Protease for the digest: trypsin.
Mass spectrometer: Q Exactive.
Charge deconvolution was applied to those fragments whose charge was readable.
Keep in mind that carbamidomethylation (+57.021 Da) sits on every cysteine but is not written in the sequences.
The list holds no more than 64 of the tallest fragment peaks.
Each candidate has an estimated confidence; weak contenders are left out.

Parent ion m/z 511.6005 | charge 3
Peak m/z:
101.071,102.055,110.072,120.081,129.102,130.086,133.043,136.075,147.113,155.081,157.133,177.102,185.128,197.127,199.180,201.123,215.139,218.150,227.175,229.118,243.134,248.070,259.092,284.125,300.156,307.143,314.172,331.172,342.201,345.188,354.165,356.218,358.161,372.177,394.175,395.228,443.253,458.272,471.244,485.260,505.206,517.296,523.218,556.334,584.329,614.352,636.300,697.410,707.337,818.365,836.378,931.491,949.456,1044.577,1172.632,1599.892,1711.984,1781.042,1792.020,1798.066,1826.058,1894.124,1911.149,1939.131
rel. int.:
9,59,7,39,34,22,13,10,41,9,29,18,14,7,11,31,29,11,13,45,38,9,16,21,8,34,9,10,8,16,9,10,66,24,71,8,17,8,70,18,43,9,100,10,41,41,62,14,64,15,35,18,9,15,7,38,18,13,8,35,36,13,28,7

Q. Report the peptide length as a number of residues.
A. Residue count: 13.

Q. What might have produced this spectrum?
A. VEEIILEAIESCK
How sure: near certain

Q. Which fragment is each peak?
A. imm(E) = 102.055, y1-H2O+ = 129.102, y1-NH3+ = 130.086, imm(C(cam)) = 133.043, y1+ = 147.113, int AI-CO = 157.133, int AI = 185.128, int II-CO = 199.180, a2+ = 201.123, int EI-CO = 215.139, int II = 227.175, b2+ = 229.118, int EI = 243.134, int SC = 248.070, int EE = 259.092, y2+ = 307.143, int LEA = 314.172, int EEI-H2O = 354.165, int EII = 356.218, b3+ = 358.161, int EEI = 372.177, y3+ = 394.175, a4+ = 443.253, b4+ = 471.244, int EEII = 485.260, y4-H2O+ = 505.206, y4+ = 523.218, a5+ = 556.334, b5+ = 584.329, y5+ = 636.300, b6+ = 697.410, y6+ = 707.337, y7-H2O+ = 818.365, y7+ = 836.378, y8+ = 949.456

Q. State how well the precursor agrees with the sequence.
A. The theoretical m/z is 511.6007, which gives an error of -0.4 ppm.